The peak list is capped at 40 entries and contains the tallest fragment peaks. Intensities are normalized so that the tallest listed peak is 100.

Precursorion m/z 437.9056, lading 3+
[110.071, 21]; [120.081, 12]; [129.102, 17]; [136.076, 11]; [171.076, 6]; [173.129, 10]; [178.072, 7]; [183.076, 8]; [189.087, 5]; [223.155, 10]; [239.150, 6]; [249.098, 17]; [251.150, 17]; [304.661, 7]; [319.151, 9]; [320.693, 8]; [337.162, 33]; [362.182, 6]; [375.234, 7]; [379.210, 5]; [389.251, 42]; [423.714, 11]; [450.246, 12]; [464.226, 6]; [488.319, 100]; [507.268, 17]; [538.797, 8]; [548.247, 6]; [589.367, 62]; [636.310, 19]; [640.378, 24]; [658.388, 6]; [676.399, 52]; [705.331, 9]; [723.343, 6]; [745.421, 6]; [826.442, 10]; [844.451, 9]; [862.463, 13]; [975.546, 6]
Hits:
1. AQHLGESTVRTI [0.99]
Formula: C55H94N18O19; Bond coverage: 7 of 11; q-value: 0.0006; From protein: ATP synthase F(1) complex subunit beta, mitochondrial (ATP5F1B, P06576); Protein's organism: Homo sapiens; Precursor neutral mass: 1310.695 Da; Order not shown by the fragments: A1-H3, R10-I12
Peaks accounted for:
[110.071, 21] Imm-H; [120.081, 12] ?; [129.102, 17] ?; [136.076, 11] ?; [171.076, 6] internal-ST-H2O; [173.129, 10] ?; [178.072, 7] ?; [183.076, 8] b2-NH3; [189.087, 5] internal-ST; [223.155, 10] internal-HL-CO; [239.150, 6] ?; [249.098, 17] ?; [251.150, 17] internal-HL; [304.661, 7] ?; [319.151, 9] b3-H2O; [320.693, 8] ?; [337.162, 33] b3; [362.182, 6] ?; [375.234, 7] ?; [379.210, 5] internal-QHL; [389.251, 42] y3; [423.714, 11] ?; [450.246, 12] b4; [464.226, 6] ?; [488.319, 100] y4; [507.268, 17] b5; [538.797, 8] ?; [548.247, 6] ?; [589.367, 62] y5; [636.310, 19] b6; [640.378, 24] ?; [658.388, 6] y6-H2O; [676.399, 52] y6; [705.331, 9] b7-H2O; [723.343, 6] b7; [745.421, 6] ?; [826.442, 10] ?; [844.451, 9] y8-H2O; [862.463, 13] y8; [975.546, 6] y9

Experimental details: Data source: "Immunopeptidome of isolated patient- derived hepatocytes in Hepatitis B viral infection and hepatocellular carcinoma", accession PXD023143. Sample: Homo sapiens. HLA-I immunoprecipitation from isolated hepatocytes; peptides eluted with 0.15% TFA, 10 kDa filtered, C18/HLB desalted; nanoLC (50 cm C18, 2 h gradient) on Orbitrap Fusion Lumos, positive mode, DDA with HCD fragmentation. Experimental condition: extract: HLA-I bound peptides (immunoprecipitation). No protease was added before measurement. Spectra from Orbitrap Fusion Lumos, fragmentation method HCD.